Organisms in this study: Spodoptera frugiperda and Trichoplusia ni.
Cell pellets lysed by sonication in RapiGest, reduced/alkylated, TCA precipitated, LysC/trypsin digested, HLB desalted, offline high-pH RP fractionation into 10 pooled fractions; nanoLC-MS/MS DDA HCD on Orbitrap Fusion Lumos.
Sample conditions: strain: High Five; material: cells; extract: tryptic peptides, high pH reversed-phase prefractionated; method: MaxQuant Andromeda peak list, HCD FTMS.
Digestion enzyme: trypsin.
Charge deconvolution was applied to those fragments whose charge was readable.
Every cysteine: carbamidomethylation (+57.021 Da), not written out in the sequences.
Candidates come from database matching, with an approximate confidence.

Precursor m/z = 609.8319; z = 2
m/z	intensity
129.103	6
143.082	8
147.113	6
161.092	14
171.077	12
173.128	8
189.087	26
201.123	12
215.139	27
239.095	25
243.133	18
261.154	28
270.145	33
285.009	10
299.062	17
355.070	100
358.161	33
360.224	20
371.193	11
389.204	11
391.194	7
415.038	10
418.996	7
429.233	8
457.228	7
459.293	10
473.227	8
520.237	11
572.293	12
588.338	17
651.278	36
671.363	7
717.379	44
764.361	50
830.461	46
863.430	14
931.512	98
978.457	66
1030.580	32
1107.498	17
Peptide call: STVTLEEVVNK [0.99]
Modified residues: none
Chemical formula: C52H91N13O20
Calculated mass: 1217.6503 Da
Precursor mass error: -0.9 ppm
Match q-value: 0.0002
Assignments:
129.10: y1-H2O
147.11: y1
161.09: a2
171.08: b2-H2O
173.13: TV-CO internal
189.09: b2
201.12: TV internal
215.14: TL internal
243.13: LE internal
261.15: y2
270.15: b3-H2O
358.16: EEV internal
360.22: y3
371.19: b4-H2O
389.20: b4
457.23: EEVV internal
459.29: y4
473.23: TLEE internal
588.34: y5
717.38: y6
830.46: y7
931.51: y8
1030.58: y9